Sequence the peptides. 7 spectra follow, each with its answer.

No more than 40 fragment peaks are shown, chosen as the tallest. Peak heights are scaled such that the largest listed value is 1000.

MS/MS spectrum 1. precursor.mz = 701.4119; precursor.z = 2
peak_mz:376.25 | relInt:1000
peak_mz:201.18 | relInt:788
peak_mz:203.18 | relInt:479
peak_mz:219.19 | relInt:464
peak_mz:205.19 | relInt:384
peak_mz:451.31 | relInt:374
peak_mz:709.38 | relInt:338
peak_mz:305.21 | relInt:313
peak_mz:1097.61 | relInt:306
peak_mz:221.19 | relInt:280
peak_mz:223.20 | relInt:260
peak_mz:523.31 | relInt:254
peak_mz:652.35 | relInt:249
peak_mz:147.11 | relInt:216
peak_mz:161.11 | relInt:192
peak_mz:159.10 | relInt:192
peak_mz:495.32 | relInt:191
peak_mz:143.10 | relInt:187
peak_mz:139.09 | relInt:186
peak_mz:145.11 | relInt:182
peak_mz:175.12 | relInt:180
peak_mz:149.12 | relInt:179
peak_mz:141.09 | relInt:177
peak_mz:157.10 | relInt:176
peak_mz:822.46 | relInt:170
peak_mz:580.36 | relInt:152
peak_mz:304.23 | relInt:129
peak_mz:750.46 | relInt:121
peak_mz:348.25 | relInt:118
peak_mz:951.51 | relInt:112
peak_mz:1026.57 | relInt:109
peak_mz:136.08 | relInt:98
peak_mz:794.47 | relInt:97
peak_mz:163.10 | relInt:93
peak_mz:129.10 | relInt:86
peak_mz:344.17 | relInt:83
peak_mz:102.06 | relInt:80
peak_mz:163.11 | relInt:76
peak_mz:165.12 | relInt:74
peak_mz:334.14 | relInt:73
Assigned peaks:
  451.31 y1 +K[iTRAQ8plex]
  580.36 y2 +E
  750.46 y4 +GI
  1026.57 y6 +FE
  376.25 b1 +[iTRAQ8plex]-A
  523.31 b2 +F
  652.35 b3 +E
  709.38 b4 +G
  822.46 b5 +I
  951.51 b6 +E
  348.25 a1
  495.32 a2
  334.14 internal FEG
  102.06 imm(E)
  305.21 cleaved tag
Match: [iTRAQ8plex]-AFEGIEK[iTRAQ8plex] (confidence 99%)

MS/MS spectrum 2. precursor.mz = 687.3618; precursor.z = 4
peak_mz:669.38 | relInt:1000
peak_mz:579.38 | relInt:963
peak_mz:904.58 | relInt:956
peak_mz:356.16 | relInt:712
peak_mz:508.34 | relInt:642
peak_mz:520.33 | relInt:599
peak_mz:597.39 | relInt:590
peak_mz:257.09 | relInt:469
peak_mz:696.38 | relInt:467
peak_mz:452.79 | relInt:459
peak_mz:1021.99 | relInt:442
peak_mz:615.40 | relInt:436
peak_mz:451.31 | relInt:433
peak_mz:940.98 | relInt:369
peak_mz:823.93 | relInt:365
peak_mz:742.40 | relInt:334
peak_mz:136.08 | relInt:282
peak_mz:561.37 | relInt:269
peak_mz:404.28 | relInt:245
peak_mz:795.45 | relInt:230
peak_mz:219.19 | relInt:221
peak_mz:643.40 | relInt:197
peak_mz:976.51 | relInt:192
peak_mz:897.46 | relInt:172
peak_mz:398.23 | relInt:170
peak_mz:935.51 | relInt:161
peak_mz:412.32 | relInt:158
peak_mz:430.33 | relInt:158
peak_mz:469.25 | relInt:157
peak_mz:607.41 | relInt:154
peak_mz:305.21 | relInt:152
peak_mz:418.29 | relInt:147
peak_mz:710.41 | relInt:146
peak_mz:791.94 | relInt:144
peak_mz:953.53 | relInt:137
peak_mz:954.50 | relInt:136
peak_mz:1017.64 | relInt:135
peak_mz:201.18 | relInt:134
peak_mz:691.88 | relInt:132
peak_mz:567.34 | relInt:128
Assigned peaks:
  451.31 y1 +K[iTRAQ8plex]
  508.34 y2 +G
  607.41 y3 +V
  691.88 y9^2
  742.40 y10^2 +T
  823.93 y11^2 +Y
  897.46 y12^2 +F
  940.98 y13^2 +S
  976.51 y14^2 +A
  404.28 b1 +[iTRAQ8plex]-V
  567.34 b2 +Y
  696.38 b3 +E
  795.45 b4 +V
  953.53 b6 +AS
  1021.99 b14^2
  791.94 y11-CH4SO^2
  935.51 b6-H2O
  136.08 imm(Y)
Match: [iTRAQ8plex]-VYEVASFYTM[Oxidation]FNRNPVGK[iTRAQ8plex] (confidence 99%)

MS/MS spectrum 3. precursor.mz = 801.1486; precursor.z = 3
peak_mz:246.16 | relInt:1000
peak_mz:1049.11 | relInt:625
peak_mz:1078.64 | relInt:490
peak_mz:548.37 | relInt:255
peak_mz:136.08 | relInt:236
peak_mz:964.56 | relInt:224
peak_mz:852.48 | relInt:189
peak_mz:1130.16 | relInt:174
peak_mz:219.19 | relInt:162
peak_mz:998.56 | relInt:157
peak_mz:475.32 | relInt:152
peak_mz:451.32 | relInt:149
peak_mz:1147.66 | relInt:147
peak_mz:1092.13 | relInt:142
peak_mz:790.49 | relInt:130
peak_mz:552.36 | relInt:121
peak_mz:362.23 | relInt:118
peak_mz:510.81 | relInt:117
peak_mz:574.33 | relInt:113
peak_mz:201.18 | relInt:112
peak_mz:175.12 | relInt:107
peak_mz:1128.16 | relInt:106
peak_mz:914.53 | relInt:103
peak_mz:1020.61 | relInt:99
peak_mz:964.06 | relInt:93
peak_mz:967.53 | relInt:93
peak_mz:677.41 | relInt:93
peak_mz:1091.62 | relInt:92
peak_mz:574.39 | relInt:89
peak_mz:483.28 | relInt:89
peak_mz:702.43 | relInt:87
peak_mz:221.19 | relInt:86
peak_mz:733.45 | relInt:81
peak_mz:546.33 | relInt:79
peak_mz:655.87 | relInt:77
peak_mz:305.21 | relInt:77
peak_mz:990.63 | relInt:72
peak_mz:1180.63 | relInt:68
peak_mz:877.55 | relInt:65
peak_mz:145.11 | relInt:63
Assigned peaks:
  175.12 y1 +R
  246.16 y2 +A
  998.56 y10
  914.53 y18^2
  964.06 y19^2 +V
  1020.61 y20^2 +L
  362.23 b1 +[iTRAQ8plex]-G
  475.32 b2 +L
  574.39 b3 +V
  877.55 b6 +GFV
  990.63 b7 +L
  702.43 b11^2
  1078.64 b19^2
  305.21 cleaved tag
Match: [iTRAQ8plex]-GLVGFVLLGSRPAALTLADAR (confidence 90%)

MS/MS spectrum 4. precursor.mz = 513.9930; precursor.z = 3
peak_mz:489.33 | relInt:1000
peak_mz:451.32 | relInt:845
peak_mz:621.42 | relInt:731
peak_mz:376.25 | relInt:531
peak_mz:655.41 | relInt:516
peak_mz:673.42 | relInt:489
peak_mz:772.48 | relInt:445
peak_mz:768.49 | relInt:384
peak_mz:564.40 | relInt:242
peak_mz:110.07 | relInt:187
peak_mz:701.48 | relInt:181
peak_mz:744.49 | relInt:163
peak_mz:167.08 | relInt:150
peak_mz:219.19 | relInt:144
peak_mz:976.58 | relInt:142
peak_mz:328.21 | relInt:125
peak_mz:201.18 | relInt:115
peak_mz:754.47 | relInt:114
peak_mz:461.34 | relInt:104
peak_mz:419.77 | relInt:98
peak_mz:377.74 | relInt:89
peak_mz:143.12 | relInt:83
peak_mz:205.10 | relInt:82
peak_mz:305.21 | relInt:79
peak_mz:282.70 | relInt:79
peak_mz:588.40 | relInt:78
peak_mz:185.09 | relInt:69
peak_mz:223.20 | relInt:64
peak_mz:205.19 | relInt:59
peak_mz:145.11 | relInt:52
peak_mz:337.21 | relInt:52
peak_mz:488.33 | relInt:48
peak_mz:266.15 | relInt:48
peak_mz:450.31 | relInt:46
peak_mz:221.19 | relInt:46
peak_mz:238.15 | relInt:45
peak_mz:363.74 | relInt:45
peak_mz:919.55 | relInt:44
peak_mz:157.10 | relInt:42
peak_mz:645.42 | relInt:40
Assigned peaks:
  451.32 y1 +K[iTRAQ8plex]
  564.40 y2 +L
  282.70 y2^2
  621.42 y3 +G
  768.49 y4 +F
  376.25 b1 +[iTRAQ8plex]-A
  489.33 b2 +L
  673.42 b4 +PS
  772.48 b5 +V
  919.55 b6 +F
  976.58 b7 +G
  655.41 b4-H2O
  754.47 b5-H2O
  461.34 a2
  645.42 a4
  744.49 a5
  157.10 internal PS-CO
  167.08 internal PS-H2O
  185.09 internal PS
  205.10 internal FG
  305.21 cleaved tag
Match: [iTRAQ8plex]-ALPSVFGLK[iTRAQ8plex] (confidence 99%)

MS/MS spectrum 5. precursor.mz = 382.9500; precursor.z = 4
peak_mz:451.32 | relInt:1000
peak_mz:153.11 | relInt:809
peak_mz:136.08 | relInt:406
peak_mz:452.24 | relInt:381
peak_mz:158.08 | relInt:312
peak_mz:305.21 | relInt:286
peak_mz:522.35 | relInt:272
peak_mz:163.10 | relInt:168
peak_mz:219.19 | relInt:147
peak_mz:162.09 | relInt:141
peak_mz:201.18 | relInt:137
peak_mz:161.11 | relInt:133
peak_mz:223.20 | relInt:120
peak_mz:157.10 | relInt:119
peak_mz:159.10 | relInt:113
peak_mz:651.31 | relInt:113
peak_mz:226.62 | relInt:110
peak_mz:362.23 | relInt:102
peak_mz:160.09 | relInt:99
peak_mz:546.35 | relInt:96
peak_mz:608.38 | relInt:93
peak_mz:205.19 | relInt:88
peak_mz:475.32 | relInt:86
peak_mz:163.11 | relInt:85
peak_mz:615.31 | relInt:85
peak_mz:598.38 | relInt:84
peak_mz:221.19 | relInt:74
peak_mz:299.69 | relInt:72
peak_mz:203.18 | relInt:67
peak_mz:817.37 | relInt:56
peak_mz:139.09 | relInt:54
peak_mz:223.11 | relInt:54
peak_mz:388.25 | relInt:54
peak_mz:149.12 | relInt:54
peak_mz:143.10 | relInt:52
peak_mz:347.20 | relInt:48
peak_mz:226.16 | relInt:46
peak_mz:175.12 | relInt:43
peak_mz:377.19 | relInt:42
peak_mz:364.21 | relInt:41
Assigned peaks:
  451.32 y1 +K[iTRAQ8plex]
  226.16 y1^2
  598.38 y2 +F
  299.69 y2^2
  452.24 b1 +[iTRAQ8plex]-M[Oxidation]
  615.31 b2 +Y
  817.37 b4 +SD
  136.08 imm(Y)
  305.21 cleaved tag
Match: [iTRAQ8plex]-M[Oxidation]YSDNFK[iTRAQ8plex] (confidence 90%)

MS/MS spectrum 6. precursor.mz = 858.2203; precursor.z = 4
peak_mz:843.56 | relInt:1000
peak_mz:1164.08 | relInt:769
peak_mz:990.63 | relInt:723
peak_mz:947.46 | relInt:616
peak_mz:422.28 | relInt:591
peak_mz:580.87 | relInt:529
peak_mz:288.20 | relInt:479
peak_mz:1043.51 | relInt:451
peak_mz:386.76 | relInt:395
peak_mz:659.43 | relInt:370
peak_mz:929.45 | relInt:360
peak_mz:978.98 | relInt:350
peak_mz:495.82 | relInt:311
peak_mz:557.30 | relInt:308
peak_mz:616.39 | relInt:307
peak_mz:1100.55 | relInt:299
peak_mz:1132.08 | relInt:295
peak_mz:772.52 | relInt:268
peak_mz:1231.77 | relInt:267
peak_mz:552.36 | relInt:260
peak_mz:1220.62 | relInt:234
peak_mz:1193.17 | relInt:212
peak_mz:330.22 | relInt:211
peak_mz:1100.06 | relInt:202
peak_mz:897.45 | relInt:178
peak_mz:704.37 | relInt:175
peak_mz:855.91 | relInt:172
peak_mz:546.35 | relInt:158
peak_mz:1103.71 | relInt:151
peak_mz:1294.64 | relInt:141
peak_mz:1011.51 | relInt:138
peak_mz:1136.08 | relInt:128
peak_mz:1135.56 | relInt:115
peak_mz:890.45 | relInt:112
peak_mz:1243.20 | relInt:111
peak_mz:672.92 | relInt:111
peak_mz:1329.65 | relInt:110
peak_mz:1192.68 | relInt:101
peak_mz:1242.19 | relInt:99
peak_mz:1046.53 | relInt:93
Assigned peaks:
  288.20 y2 +LR
  557.30 y5 +PGD
  704.37 y6 +F
  890.45 y8 +GE
  947.46 y9 +G
  1046.53 y10 +V
  855.91 y15^2
  929.45 y16^2 +F
  978.98 y17^2 +V
  1043.51 y18^2 +E
  1100.06 y19^2 +L
  1135.56 y20^2 +A
  1164.08 y21^2 +G
  1220.62 y22^2 +I
  1329.65 y24^2 +AF
  546.35 b2 +[iTRAQ8plex]-LQ
  659.43 b3 +L
  772.52 b4 +L
  843.56 b5 +A
  990.63 b6 +F
  1103.71 b7 +I
  1231.77 b9 +GA
  1192.68 b18^2
  1242.19 b19^2 +V
  897.45 y16-CH4SO^2
  1011.51 y18-CH4SO^2
  1132.08 y21-CH4SO^2
  1100.55 y19^2 iso1
Match: [iTRAQ8plex]-LQLLAFIGALEVFVM[Oxidation]RDFVGGEFPGDLR (confidence 99%)

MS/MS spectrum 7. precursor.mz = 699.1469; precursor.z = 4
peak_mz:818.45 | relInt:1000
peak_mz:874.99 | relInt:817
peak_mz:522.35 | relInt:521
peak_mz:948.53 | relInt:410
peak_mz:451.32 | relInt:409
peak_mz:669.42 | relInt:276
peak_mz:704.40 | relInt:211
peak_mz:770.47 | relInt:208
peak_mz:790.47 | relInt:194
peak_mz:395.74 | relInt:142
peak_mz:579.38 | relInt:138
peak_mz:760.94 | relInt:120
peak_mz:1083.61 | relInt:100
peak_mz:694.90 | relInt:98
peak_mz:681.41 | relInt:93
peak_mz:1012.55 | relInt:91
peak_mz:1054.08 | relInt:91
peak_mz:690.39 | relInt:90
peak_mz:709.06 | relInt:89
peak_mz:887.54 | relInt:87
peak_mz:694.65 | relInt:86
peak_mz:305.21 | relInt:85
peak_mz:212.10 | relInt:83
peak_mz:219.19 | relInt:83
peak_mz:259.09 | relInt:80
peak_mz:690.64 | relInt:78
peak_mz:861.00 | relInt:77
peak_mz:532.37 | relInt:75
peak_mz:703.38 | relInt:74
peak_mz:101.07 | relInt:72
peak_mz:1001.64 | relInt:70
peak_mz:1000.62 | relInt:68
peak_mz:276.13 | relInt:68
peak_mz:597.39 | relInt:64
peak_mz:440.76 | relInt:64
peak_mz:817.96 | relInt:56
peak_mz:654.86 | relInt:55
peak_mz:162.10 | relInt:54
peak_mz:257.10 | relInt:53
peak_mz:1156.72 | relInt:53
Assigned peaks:
  451.32 y1 +K[iTRAQ8plex]
  522.35 y2 +A
  669.42 y3 +F
  770.47 y4 +T
  1083.61 b7
  654.86 b9^2 +PQ
  704.40 b10^2 +V
  760.94 b11^2 +I
  818.45 b12^2 +D
  874.99 b13^2 +I
  948.53 b14^2 +F
  1012.55 b15^2 +Q
  440.76 y5-H2O^2
  1054.08 b16-H2O^2
  694.65 prec-H2O^4
  694.90 prec-NH3^4
  276.13 internal FQ
  101.07 imm(Q)
  305.21 cleaved tag
Match: [iTRAQ8plex]-ALQDTLHPQVIDIFQTFAK[iTRAQ8plex] (confidence 99%)

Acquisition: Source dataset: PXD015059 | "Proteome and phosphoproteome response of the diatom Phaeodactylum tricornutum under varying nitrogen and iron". The sample analysed here came from Phaeodactylum tricornutum. Cleavage enzyme: trypsin. Mass spectrometer used: LTQ Orbitrap Velos.